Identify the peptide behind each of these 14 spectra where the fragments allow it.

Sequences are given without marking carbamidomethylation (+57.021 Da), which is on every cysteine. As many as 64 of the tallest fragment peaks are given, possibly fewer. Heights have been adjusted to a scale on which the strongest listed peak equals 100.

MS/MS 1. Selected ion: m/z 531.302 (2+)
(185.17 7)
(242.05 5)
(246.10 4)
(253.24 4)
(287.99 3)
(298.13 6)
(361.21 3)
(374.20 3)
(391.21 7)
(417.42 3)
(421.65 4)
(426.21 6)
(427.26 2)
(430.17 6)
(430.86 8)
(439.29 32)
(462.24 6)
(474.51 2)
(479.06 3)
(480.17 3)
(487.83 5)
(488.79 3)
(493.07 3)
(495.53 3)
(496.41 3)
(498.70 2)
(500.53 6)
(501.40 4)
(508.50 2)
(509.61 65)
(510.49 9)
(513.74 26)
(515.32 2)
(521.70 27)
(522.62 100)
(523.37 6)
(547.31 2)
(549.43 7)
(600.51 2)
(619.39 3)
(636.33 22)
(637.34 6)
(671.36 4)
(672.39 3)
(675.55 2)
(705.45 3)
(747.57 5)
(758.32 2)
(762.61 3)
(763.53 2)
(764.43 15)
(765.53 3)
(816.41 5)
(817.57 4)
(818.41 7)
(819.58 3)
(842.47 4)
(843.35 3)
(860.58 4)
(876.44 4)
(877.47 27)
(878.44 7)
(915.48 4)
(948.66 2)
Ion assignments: no ion series assigned
Proposed sequence: unassigned

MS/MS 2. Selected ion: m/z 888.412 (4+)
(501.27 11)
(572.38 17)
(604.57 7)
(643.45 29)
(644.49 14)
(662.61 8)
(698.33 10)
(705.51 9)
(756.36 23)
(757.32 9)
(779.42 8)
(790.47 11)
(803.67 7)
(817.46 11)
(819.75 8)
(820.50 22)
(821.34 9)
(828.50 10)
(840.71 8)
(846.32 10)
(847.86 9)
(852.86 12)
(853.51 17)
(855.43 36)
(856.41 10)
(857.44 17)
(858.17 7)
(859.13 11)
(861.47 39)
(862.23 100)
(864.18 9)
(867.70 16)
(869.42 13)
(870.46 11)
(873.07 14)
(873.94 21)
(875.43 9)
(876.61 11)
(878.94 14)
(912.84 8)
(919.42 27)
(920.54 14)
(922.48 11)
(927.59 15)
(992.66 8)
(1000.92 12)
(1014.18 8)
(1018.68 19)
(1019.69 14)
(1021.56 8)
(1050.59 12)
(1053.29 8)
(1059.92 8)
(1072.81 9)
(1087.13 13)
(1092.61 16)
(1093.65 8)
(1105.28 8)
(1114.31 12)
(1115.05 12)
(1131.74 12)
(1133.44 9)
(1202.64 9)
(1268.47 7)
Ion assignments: no ion series assigned
Proposed sequence: not identified

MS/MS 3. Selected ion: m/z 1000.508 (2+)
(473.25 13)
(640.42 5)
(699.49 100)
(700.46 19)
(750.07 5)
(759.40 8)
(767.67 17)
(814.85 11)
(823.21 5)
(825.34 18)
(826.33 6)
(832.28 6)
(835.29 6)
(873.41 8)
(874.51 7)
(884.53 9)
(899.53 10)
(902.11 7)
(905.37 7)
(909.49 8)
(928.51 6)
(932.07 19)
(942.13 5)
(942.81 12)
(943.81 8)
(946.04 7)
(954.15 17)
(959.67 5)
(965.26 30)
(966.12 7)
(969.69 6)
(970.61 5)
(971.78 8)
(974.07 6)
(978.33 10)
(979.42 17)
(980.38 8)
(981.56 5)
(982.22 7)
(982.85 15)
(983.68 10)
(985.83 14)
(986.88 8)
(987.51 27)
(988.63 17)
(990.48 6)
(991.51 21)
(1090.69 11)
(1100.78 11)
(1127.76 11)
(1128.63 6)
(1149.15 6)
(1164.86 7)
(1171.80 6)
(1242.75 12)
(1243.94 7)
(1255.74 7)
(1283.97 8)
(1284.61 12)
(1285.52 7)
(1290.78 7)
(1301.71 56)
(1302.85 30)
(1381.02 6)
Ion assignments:
y4	473.25
y6	699.49
y8	942.81
y10	1127.76
y11	1290.78
y13²⁺	767.67
b7	873.41
b11	1301.71
b11-NH3	1284.61
precursor-H2O²⁺	991.51
y6 iso1	700.46
y8 iso1	943.81
y10 iso1	1128.63
b11-NH3 iso1	1285.52
b11 iso1	1302.85
Proposed sequence: [Gln->pyro-Glu]-QILEENYGQKDPEKVAR [99%]
Explained intensity: 41% | From protein: Farnesyl pyrophosphate synthase (Fdps, Q920E5) | Organism: Mus musculus | Stretches of unproven order: Q1-E4, E5-N6, G8-Q9, K10-D11, P12-E13, K14-R17

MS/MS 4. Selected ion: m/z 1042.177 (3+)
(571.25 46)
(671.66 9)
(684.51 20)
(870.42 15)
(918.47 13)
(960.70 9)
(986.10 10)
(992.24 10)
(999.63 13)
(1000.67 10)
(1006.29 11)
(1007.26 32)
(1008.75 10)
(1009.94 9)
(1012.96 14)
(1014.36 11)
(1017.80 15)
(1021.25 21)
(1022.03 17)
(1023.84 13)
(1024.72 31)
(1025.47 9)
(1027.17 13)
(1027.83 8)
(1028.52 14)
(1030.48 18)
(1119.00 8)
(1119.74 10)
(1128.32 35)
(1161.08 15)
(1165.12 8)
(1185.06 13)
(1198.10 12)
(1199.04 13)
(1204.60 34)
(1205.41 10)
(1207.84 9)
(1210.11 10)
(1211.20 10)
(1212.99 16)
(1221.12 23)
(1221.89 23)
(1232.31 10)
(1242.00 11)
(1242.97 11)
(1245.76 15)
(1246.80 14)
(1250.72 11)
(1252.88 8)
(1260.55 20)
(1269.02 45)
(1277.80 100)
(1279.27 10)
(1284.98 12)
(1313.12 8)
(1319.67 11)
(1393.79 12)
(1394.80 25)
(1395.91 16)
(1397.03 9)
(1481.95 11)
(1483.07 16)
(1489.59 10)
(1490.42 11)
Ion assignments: no ion series assigned
Proposed sequence: no peptide assigned

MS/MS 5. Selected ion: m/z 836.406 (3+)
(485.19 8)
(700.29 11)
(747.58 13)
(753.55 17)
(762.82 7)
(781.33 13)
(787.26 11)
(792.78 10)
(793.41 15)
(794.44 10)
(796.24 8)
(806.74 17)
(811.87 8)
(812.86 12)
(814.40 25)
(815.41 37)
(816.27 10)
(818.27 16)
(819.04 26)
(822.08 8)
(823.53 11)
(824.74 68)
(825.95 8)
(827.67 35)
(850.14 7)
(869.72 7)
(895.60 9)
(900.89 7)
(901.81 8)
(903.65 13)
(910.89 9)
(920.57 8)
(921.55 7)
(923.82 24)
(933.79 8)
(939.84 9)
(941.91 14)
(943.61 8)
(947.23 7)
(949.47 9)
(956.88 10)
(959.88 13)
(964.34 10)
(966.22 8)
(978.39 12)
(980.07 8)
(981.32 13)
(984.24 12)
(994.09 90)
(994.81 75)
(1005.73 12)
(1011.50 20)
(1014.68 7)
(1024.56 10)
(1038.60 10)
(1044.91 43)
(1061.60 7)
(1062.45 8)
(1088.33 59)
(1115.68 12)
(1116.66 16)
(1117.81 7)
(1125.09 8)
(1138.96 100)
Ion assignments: no ion series assigned
Proposed sequence: unassigned

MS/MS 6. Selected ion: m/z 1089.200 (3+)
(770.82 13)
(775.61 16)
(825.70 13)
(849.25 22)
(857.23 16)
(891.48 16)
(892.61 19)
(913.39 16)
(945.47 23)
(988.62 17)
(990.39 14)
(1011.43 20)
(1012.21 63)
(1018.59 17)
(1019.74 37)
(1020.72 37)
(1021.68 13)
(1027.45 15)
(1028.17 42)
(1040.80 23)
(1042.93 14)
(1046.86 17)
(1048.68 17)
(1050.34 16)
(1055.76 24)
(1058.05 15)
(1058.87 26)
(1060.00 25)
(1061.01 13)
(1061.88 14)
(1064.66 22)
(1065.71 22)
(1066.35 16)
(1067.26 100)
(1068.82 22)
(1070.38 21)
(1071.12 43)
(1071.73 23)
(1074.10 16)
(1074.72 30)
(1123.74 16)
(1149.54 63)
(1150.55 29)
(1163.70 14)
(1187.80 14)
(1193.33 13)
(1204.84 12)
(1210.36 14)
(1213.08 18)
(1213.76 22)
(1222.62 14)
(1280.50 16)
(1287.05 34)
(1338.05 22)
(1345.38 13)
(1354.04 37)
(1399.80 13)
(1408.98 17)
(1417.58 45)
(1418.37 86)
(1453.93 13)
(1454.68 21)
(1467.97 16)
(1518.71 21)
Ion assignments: no ion series assigned
Proposed sequence: none found

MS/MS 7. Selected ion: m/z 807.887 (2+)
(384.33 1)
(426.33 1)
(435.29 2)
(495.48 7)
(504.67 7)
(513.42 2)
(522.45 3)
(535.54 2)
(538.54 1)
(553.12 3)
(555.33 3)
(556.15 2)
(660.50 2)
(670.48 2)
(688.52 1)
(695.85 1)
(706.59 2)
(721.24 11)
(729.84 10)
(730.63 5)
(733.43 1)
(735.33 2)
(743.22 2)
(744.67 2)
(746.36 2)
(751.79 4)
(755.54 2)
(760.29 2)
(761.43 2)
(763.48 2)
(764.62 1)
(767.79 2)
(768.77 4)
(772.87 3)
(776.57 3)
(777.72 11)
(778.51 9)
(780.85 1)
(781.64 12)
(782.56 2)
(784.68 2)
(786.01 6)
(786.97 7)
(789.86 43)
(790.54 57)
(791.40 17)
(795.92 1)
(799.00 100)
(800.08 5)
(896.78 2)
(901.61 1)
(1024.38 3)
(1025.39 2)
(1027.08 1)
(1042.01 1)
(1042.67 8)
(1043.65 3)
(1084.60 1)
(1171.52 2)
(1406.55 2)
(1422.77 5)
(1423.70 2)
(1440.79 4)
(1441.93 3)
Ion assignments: no ion series assigned
Proposed sequence: no confident match

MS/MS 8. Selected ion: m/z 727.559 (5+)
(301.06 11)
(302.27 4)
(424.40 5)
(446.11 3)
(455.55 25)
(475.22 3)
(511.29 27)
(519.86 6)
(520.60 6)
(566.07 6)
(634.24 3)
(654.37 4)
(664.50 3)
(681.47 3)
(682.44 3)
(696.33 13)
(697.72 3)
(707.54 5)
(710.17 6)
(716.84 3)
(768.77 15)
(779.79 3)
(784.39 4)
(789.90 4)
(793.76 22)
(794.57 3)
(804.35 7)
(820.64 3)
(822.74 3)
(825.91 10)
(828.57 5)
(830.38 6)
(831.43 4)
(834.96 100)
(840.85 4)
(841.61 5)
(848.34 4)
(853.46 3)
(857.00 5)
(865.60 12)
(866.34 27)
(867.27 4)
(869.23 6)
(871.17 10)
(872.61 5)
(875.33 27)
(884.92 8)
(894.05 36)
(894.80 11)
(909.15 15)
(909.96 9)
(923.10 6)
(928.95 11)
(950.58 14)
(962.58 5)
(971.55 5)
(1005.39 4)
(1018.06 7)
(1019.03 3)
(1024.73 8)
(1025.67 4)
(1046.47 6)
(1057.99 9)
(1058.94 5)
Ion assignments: no ion series assigned
Proposed sequence: unknown

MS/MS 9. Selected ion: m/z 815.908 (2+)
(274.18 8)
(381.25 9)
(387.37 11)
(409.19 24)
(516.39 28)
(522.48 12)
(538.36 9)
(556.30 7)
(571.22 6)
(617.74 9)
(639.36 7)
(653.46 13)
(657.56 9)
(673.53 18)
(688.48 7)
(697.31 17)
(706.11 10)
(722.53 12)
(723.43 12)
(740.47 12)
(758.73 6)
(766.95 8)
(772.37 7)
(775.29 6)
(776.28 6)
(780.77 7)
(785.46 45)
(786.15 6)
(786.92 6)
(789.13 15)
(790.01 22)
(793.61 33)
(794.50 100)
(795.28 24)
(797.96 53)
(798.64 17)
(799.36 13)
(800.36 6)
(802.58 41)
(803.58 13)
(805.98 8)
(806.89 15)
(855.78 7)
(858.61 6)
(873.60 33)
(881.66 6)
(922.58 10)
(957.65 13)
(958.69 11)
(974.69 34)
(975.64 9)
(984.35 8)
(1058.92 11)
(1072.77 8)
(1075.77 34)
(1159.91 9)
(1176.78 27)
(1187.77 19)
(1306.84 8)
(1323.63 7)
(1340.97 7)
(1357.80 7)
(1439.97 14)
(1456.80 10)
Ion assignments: no ion series assigned
Proposed sequence: no confident match

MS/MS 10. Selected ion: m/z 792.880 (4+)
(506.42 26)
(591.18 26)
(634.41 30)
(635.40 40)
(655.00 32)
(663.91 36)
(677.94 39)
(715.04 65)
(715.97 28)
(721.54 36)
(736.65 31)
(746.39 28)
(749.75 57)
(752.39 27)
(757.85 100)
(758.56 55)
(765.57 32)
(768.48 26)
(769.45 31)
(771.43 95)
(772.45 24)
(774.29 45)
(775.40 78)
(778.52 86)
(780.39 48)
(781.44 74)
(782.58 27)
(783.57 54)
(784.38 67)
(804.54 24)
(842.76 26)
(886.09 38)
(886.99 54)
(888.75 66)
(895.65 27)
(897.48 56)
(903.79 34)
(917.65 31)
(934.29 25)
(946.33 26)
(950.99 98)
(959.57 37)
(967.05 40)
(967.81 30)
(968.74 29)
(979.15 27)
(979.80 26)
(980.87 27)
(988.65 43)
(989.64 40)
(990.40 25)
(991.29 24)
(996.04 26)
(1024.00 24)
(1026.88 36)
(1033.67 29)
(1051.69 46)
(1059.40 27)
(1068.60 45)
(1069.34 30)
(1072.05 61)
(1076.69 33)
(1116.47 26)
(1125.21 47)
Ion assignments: no ion series assigned
Proposed sequence: no reliable match

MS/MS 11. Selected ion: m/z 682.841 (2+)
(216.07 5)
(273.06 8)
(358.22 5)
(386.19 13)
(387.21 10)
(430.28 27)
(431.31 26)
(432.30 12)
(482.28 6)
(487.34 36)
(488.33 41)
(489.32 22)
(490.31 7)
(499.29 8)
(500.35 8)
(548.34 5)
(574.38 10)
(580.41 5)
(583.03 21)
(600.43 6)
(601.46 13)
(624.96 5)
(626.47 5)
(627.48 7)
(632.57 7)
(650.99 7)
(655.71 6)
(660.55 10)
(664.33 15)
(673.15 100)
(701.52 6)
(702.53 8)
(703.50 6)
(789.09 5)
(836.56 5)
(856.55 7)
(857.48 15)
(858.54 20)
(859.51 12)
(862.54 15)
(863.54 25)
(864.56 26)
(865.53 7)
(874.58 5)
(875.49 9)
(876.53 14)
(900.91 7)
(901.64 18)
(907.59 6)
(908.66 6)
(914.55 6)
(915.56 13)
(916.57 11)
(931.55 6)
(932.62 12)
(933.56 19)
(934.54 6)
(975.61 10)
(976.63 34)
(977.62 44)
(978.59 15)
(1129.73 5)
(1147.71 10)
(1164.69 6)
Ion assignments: no ion series assigned
Proposed sequence: no reliable match

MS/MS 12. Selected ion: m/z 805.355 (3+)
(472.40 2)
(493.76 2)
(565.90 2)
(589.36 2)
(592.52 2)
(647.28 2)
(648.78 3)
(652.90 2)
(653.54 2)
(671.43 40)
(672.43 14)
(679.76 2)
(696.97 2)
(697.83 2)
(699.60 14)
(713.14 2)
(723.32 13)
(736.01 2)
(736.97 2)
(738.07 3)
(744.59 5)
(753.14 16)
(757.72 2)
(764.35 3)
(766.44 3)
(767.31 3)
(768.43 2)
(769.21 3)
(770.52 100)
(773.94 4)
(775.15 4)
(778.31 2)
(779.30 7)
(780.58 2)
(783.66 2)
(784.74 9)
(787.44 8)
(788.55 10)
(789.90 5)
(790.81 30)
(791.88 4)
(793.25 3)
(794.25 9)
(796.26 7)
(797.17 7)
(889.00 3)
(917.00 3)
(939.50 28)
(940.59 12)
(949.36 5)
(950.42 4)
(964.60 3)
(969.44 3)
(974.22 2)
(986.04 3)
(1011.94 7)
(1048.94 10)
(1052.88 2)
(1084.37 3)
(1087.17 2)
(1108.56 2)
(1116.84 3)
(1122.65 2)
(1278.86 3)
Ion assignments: no ion series assigned
Proposed sequence: no confident match

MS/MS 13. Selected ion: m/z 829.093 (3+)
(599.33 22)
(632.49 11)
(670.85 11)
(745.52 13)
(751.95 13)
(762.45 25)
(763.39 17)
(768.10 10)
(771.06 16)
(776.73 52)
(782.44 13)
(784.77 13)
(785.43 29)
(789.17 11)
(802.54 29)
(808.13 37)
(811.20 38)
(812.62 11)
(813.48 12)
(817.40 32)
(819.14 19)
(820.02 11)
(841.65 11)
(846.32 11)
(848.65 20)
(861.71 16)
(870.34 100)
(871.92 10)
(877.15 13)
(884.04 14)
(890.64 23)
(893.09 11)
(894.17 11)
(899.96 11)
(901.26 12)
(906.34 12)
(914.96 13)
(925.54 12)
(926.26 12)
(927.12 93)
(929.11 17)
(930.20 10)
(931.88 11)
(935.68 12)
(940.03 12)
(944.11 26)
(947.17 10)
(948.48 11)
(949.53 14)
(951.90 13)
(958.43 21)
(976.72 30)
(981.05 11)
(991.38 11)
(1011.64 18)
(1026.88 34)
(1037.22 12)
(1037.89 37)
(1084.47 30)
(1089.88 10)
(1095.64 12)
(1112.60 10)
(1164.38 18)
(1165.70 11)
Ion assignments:
y8	762.45
y9	890.64
y16²⁺	841.65
y17²⁺	870.34
y20²⁺	1026.88
y21²⁺	1084.47
y22²⁺	1164.38
y22³⁺	776.73
b6	632.49
b7	745.52
b8	802.54
Proposed sequence: GVCDTVLGLLDSHLIKGAGDAESR at M+2 [99%]
Explained intensity: 28% | From protein: 14-3-3 protein sigma (Sfn, O70456) | Organism: Mus musculus | Stretches of unproven order: G1-V2, T5-V6, L9-I15, G17-R24

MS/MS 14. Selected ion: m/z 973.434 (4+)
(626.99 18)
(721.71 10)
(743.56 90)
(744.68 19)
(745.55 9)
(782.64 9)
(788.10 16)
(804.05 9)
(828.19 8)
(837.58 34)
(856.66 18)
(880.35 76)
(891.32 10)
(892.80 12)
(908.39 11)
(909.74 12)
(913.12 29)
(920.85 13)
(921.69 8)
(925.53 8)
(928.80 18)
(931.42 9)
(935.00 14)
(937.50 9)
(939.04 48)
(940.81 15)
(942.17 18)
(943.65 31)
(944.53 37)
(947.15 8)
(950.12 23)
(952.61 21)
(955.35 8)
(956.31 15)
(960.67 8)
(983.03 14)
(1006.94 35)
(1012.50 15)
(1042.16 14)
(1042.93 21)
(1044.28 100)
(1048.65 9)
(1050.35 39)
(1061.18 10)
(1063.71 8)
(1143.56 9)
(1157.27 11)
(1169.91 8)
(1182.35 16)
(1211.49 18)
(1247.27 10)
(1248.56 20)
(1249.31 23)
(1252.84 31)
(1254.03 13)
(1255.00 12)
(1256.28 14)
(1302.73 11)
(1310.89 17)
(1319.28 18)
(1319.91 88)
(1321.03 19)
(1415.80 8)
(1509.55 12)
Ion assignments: no ion series assigned
Proposed sequence: unidentified

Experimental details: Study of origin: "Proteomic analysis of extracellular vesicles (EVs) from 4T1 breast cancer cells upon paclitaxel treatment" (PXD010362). The biological source of the sample is Mus musculus. Spectra from LTQ Orbitrap Elite. Fragment masses are of low resolution, good to about 0.5 m/z.